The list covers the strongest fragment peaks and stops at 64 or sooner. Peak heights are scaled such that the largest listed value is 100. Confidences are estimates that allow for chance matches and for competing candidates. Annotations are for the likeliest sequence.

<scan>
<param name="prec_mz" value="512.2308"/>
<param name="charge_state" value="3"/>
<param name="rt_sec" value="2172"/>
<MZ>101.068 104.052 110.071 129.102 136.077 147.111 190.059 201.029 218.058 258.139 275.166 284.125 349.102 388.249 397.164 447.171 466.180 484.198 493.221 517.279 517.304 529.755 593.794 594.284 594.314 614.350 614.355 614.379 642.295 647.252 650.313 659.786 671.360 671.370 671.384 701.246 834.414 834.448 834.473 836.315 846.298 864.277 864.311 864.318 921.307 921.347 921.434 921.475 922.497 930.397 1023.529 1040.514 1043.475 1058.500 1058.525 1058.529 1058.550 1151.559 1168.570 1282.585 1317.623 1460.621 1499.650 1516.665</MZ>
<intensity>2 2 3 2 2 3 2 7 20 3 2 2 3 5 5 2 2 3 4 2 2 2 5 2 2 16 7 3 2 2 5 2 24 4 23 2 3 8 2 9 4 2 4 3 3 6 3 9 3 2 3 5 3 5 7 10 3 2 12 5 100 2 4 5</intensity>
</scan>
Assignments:
147.111	y1
275.166	y2
388.249	y3
517.304	y4
614.350	y5
671.370	y6
834.448	y7
921.475	y8
1058.525	y9
593.794	y10++
1317.623	y11
493.221	y12+++
218.058	b2
349.102	b3
701.246	b6
864.311	b7
921.347	b8
129.102	y1-H2O
1040.514	y9-H2O
1168.570	y10-H2O
650.313	y11-H2O++
1460.621	y12-NH3
846.298	b7-H2O
836.315	a7
284.125	int. GPE
397.164	int. MQH
484.198	int. MQHS
104.052	imm M
110.071	imm H
136.077	imm Y
Putative peptide: GC[+57.0215]MQHSYGPELQK - almost certain
Modifications: carbamidomethylation on C2; Formula: C64H99N19O21S2; Calculated monoisotopic mass: 1533.6704 Da; Matched intensity: 63%; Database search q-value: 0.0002; Precursor neutral mass: 1533.671 Da; Order taken from the database: none

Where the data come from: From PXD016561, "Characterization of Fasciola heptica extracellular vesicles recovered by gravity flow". Source species: Fasciola hepatica. Sample details: material: extracellular vesicles from excretory-secretory products; time: adult stage, 5 h culture; extract: gravity flow dialysis isolation. Proteolysis: trypsin.